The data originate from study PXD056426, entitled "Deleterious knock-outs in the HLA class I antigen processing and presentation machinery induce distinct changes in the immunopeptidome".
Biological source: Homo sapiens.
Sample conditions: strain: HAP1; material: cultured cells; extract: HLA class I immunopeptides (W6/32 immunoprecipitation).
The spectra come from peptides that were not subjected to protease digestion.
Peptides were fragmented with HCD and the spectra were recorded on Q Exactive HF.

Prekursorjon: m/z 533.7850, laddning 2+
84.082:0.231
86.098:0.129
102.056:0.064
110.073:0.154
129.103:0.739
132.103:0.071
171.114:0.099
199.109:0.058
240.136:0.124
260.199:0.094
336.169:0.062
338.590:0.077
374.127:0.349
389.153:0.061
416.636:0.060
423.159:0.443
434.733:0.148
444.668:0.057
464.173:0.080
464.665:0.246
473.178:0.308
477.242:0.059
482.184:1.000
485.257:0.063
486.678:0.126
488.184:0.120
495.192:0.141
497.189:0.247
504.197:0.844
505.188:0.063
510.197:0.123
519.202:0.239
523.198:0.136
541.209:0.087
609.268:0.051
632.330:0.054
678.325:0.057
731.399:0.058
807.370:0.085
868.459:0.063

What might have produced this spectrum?
1. PTHVNEEKL (confident)

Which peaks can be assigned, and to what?
y1+ at 132.10, y2+ at 260.20, y5+ at 632.33, y6+ at 731.40, y7+ at 868.46, y7++ at 434.73, y8++ at 485.26, b2+ at 199.11, b3+ at 336.17, b6+ at 678.33, b7+ at 807.37, a2+ at 171.11, K-NH3 immonium at 84.08, L/I immonium at 86.10, E immonium at 102.06, H immonium at 110.07

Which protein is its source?
A-kinase anchor protein 12 (AKAP12, Q02952), residues 1350 to 1358.

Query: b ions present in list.
b2, b3, b6 and b7.

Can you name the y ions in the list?
y1, y2, y5, y6, y7 and y8.